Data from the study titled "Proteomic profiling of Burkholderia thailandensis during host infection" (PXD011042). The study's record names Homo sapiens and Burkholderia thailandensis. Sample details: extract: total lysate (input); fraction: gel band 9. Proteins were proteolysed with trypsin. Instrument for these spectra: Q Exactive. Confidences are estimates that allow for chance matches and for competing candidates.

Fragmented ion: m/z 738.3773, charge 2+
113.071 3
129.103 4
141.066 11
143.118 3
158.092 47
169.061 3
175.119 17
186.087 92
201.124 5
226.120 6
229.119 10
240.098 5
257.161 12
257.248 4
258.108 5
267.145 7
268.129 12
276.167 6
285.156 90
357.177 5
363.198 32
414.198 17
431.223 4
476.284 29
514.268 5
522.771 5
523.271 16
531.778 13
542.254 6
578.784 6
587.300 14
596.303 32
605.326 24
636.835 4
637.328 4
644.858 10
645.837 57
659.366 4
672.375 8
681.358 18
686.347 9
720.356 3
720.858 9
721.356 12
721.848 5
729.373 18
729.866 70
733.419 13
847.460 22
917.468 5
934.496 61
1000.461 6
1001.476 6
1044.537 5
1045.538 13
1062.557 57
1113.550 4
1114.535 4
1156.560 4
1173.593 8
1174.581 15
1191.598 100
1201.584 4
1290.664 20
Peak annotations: {"175.119": "y1 +R", "276.167": "y2 +T", "363.198": "y3 +S", "476.284": "y4 +I", "605.326": "y5 +E", "733.419": "y6 +K", "847.460": "y7 +N", "934.496": "y8 +S", "1062.557": "y9 +Q", "531.778": "y9^2", "1191.598": "y10 +E", "596.303": "y10^2", "1290.664": "y11 +V", "645.837": "y11^2", "681.358": "y12^2 +A", "186.087": "b2 +NA", "285.156": "b3 +V", "414.198": "b4 +E", "542.254": "b5 +Q", "1000.461": "b9", "1113.550": "b10 +I", "917.468": "y8-NH3", "1044.537": "y9-H2O", "1045.538": "y9-NH3", "522.771": "y9-H2O^2", "523.271": "y9-NH3^2", "1173.593": "y10-H2O", "1174.581": "y10-NH3", "587.300": "y10-H2O^2", "636.835": "y11-H2O^2", "637.328": "y11-NH3^2", "169.061": "b2-NH3", "267.145": "b3-H2O", "268.129": "b3-NH3", "158.092": "a2", "257.161": "a3", "729.373": "precursor-H2O^2", "729.866": "precursor-NH3^2", "201.124": "int. IS", "229.119": "int. VE", "240.098": "int. EQ-H2O", "258.108": "int. EQ", "357.177": "int. VEQ"}
Shortlist:
1. NAVEQSNKEISTR (prob. 0.99)
Theoretical neutral mass: 1474.7376 Da
Precursor mass error: +1.7 ppm
Explained intensity: 89%
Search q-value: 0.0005
Source protein: Nucleotide-binding protein BTH_I0730 (BTH_I0730, Q2T0L3)
Location: 17-29
Residues whose order the peaks leave open: none